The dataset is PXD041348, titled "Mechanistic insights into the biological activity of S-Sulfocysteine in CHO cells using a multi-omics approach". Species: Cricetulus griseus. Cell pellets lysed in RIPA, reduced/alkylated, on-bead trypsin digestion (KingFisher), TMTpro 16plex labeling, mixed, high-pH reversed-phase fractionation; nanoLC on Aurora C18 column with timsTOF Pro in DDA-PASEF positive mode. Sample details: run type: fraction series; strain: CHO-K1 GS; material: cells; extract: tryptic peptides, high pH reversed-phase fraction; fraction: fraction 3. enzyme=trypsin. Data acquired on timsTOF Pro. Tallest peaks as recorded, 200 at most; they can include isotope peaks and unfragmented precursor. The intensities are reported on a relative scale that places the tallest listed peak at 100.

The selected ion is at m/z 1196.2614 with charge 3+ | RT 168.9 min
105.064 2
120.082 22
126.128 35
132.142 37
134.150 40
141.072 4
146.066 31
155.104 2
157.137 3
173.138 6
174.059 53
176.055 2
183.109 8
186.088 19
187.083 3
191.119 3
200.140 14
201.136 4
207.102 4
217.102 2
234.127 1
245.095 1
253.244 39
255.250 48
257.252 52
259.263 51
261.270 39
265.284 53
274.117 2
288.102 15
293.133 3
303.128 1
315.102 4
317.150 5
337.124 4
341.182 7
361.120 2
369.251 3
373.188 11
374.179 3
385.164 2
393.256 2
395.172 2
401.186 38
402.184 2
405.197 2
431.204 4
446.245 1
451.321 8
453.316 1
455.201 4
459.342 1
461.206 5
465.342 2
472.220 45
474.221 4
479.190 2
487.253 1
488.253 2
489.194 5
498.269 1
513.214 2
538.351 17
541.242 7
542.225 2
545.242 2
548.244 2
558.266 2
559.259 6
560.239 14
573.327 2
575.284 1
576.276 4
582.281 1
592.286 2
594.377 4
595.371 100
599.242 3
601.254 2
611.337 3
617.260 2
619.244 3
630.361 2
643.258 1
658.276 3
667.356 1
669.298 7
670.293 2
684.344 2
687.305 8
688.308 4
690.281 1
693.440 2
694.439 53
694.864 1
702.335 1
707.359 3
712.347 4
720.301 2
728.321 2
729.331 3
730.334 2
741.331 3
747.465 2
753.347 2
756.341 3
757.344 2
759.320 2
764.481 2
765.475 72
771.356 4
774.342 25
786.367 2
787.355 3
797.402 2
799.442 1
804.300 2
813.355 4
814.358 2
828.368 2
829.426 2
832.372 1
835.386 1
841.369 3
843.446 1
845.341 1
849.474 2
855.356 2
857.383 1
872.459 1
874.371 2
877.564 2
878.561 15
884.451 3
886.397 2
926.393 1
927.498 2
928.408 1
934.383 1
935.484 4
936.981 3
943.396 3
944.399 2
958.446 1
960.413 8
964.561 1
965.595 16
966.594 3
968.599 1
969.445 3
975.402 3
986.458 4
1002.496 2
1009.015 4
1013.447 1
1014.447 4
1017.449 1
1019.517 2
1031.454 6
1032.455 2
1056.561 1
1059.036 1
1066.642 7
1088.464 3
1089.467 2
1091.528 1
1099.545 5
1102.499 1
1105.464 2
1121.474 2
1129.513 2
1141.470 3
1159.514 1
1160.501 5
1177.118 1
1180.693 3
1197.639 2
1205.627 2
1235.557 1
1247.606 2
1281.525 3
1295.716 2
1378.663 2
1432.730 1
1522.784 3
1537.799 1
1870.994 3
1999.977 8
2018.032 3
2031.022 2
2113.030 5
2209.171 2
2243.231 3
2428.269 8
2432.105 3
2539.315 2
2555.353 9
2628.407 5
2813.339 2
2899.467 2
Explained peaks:
- 451.321: y1 +K(+304.21)
- 538.351: y2 +S
- 595.371: y3 +G
- 694.439: y4 +V
- 765.475: y5 +A
- 878.561: y6 +L
- 965.595: y7 +S
- 1066.642: y8 +T
- 1180.693: y9 +N
- 1295.716: y10 +D
- 1537.799: y12 +NQ
- 935.484: y15^2 +ANF
- 1009.015: y16^2 +F
- 2243.231: y18 +LL
- 2428.269: y20 +GQ
- 174.059: b1 +(+42.01)-M
- 288.102: b2 +N
- 401.186: b3 +L
- 472.220: b4 +A
- 559.259: b5 +S
- 687.305: b6 +Q
- 774.342: b7 +S
- 960.413: b9 +GE
- 1031.454: b10 +A
- 1088.464: b11 +G
- 1159.514: b12 +A
- 747.465: y5-18
- 1999.977: y16-17
- 1056.561: y17-18^2
- 1177.118: y19-18^2
- 1205.627: y20-18^2
- 2539.315: y22-17
- 455.201: b4-17
- 541.242: b5-18
- 542.225: b5-17
- 669.298: b6-18
- 670.293: b6-17
- 756.341: b7-18
- 813.355: b8-18
- 943.396: b9-17
- 1013.447: b10-18
- 146.066: a1
- 373.188: a3
- 186.088: GQ internal
- 303.128: SQS internal
- 120.082: immonium F
- 126.128: tag reporter
- 132.142: tag reporter
- 134.150: tag reporter
- 688.308: b6+i
- 757.344: b7-18+i
- 814.358: b8-18+i
- 944.399: b9-17+i
- 966.594: y7+i
- 1032.455: b10+i
- 1089.467: b11+i
Top candidate: (+42.01)-MNLASQSGEAGAGQLLFANFNQDNTSLAVGSK(+304.21)
ID confidence: 99%
Explained intensity: 55%
Cleavages seen: 25 of 31
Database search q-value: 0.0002
Protein match: WD repeat domain phosphoinositide-interacting protein 2 (Wipi2, G3GVD7)
Protein positions: 1-32
Organism: Cricetulus griseus
Observed mass: 3585.762 Da
Stretches of unproven order: G8-E9, G13-Q14, A18-F20, N21-Q22